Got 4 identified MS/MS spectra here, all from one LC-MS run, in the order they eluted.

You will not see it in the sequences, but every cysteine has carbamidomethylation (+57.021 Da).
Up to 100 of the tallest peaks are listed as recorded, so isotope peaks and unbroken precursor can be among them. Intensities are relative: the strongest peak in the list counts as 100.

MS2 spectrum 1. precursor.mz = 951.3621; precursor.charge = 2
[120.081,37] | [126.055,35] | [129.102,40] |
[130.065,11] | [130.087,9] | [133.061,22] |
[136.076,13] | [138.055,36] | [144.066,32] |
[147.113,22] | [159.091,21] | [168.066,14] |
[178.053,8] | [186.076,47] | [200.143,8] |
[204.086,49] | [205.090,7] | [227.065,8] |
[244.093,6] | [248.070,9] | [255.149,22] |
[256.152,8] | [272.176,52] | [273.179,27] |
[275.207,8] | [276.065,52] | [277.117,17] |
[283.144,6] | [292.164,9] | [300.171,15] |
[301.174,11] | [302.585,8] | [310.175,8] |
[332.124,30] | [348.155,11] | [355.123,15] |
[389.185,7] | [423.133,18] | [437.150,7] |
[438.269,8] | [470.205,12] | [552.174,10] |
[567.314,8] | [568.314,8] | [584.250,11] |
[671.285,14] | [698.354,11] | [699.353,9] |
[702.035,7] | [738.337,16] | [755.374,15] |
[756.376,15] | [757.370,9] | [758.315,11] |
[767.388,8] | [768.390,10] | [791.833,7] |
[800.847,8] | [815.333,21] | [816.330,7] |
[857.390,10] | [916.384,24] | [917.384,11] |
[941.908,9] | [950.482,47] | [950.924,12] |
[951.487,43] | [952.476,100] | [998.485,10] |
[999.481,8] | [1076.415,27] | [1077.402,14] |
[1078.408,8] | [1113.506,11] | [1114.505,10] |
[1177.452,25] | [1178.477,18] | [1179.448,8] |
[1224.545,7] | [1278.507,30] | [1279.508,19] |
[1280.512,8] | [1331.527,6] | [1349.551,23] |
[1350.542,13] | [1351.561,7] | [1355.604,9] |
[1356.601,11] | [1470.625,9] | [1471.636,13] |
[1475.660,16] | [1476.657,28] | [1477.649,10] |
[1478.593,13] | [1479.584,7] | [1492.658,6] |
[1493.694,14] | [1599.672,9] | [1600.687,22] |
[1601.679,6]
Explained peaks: {"276.065": "b2", "129.102": "y1-H2O", "120.081": "imm F", "1278.507": "y11", "1076.415": "y9", "1177.452": "y10", "916.384": "y8", "1349.551": "y12", "147.113": "y1", "815.333": "y7", "1279.508": "y11 isotope", "423.133": "b3", "671.285": "y5", "136.076": "imm Y", "1478.593": "y13", "470.205": "y3", "348.155": "int(FEA)", "758.315": "y6", "584.250": "y4", "917.384": "y8 isotope", "552.174": "b4", "292.164": "y2-H2O", "248.070": "a2", "130.087": "y1-NH3", "1280.512": "y11 2nd isotope", "310.175": "y2", "437.150": "int(CFE)", "1479.584": "y13 isotope", "816.330": "y7 isotope", "1331.527": "y12-H2O"}
Proposed peptide: DCFEATTCTGSSNCYK as its M+1 isotope - high
Matched intensity: 31% | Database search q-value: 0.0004 | Neutral mass: 1900.710 Da (M+1 peak) | Residues the ladder does not order: D1-C2

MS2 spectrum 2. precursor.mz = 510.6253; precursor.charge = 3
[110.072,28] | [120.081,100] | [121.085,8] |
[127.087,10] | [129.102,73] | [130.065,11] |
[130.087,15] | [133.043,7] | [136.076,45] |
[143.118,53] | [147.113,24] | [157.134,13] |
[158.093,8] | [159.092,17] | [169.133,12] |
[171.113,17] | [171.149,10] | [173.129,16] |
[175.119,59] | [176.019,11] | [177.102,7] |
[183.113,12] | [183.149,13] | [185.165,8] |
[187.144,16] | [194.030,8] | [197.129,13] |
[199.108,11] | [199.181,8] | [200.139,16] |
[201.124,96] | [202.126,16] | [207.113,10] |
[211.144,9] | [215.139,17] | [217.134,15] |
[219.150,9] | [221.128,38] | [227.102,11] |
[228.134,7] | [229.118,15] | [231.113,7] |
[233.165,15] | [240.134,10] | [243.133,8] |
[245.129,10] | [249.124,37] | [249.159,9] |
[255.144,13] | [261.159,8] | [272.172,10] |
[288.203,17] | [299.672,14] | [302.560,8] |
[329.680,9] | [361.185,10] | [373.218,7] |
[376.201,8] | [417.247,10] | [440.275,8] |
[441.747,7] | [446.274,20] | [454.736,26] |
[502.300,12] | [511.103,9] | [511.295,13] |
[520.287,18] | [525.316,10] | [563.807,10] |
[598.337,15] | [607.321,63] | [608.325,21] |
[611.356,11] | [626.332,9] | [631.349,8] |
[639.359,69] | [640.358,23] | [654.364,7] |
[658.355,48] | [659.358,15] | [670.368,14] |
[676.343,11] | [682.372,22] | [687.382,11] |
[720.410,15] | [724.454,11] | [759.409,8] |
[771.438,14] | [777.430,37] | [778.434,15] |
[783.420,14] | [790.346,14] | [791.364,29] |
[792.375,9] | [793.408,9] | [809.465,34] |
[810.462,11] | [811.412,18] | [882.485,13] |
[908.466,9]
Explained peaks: {"120.081": "imm F", "639.359": "b6", "607.321": "y5", "175.119": "y1", "777.430": "y7", "809.465": "b8", "640.358": "b6 isotope", "608.325": "y5 isotope", "520.287": "y4", "720.410": "y6", "778.434": "y7 isotope", "255.144": "y2-NH3", "810.462": "b8 isotope", "127.087": "b2-NH3++", "525.316": "b5", "272.172": "y2", "121.085": "imm F isotope", "158.093": "y1-NH3", "759.409": "y7-H2O", "373.218": "y3"}
Proposed peptide: RLPTGNIGISFTPR as its M+1 isotope - high
Matched intensity: 29% | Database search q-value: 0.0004 | Species: Tenebrio molitor | Neutral mass: 1528.854 Da (M+1 peak) | Residues the ladder does not order: R1-G5

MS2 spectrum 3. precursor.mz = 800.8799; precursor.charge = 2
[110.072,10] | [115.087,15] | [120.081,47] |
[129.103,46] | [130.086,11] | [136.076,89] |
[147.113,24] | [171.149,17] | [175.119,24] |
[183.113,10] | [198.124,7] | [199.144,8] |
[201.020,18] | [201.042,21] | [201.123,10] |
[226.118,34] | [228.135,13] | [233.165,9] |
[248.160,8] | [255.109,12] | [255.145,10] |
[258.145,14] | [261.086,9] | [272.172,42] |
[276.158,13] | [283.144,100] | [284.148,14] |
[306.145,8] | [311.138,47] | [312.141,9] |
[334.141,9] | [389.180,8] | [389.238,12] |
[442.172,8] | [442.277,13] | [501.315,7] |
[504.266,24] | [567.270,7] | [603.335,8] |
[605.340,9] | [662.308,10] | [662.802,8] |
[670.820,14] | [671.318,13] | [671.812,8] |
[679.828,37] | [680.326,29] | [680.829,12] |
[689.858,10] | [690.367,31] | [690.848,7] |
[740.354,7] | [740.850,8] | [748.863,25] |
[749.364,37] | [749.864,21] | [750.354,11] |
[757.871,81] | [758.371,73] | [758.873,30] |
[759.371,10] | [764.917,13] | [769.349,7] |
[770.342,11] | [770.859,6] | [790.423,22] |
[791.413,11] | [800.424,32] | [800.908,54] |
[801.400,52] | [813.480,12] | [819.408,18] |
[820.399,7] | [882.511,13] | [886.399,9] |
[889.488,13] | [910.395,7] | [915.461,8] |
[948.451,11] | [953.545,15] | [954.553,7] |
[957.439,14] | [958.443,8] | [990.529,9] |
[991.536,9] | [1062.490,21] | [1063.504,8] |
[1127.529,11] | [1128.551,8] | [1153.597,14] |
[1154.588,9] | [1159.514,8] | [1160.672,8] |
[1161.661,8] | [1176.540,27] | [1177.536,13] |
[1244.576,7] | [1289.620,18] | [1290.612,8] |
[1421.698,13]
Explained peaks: {"283.144": "a2", "136.076": "imm Y", "120.081": "imm F", "311.138": "b2", "129.103": "y1-H2O", "690.367": "y6", "1176.540": "y10", "147.113": "y1", "504.266": "y4", "1062.490": "y9", "819.408": "y7", "1289.620": "y11", "258.145": "y2-H2O", "284.148": "a2 isotope", "276.158": "y2", "1177.536": "y10 isotope", "389.238": "y3", "130.086": "y1-NH3", "948.451": "y8", "312.141": "b2 isotope", "1159.514": "y10-NH3", "603.335": "y5", "1290.612": "y11 isotope", "910.395": "b7"}
Proposed peptide: YFLNNEESVDLEK as its M+1 isotope - high
Matched intensity: 34% | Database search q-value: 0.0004 | Species: Tenebrio molitor | Neutral mass: 1599.745 Da (M+1 peak) | Residues the ladder does not order: Y1-F2

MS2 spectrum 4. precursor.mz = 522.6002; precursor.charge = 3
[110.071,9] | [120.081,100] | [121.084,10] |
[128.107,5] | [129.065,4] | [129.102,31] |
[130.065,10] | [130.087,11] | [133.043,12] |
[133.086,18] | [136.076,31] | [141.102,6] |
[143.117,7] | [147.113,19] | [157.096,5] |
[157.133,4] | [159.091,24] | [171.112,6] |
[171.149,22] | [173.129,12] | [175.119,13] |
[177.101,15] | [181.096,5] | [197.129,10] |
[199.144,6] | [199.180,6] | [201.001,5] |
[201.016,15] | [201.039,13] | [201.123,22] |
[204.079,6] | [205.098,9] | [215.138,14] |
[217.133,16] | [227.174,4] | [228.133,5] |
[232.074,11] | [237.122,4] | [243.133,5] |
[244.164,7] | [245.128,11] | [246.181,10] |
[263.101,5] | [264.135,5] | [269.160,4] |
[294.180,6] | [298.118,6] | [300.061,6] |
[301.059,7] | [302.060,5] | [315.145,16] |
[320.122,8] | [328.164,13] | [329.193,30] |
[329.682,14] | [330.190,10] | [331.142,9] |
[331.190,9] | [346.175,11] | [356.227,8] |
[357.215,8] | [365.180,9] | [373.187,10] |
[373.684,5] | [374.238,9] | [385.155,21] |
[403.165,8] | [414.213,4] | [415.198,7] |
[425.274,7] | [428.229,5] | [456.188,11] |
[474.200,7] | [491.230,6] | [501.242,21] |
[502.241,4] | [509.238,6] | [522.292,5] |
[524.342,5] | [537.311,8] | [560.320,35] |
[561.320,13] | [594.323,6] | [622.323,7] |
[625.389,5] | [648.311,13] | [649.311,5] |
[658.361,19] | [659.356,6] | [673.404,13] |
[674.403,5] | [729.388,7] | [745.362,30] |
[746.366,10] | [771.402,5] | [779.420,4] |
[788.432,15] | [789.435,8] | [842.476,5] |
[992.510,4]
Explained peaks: {"120.081": "imm F", "560.320": "y4", "129.102": "y1-H2O", "159.091": "imm W", "385.155": "b3-H2O", "147.113": "y1", "788.432": "y6", "215.138": "a2", "673.404": "y5", "561.320": "y4 isotope", "133.043": "imm C(cam)", "456.188": "b4-H2O", "130.087": "y1-NH3", "121.084": "imm F isotope", "246.181": "y2", "331.142": "int(CAV)", "374.238": "y3", "320.122": "int(GFD)", "357.215": "y3-NH3", "789.435": "y6 isotope", "403.165": "b3", "356.227": "y3-H2O", "415.198": "int(DLW)", "474.200": "b4", "428.229": "int(LWQ)", "243.133": "b2", "771.402": "y6-NH3", "228.133": "int(AVG)", "674.403": "y5 isotope", "992.510": "y8", "414.213": "int(WQV)"}
Proposed peptide: EICAVGFDLWQVK as its M+1 isotope - high
Matched intensity: 40% | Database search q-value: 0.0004 | Species: Tenebrio molitor | Neutral mass: 1564.779 Da (M+1 peak) | Residues the ladder does not order: E1-I2, G6-F7

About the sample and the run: Origin (species): Tenebrio molitor. The study profiles the proteomes of adult yellow mealworm gonads to follow reproductive ageing. Ovaries and testes were taken from one eclosion cohort at 1, 20 and 50 days after eclosion: newly emerged adults, peak oviposition and post-peak. Gonad proteins digested to peptides; EASY-nLC 1200 with C18 trap and 15 cm analytical column, 120-min gradient, Q Exactive HF, data-dependent acquisition. Recorded for this sample: material: ovary; time: 1 days post-eclosion. The proteins had been digested by trypsin. MS instrument: Q Exactive HF | fragmentation: HCD.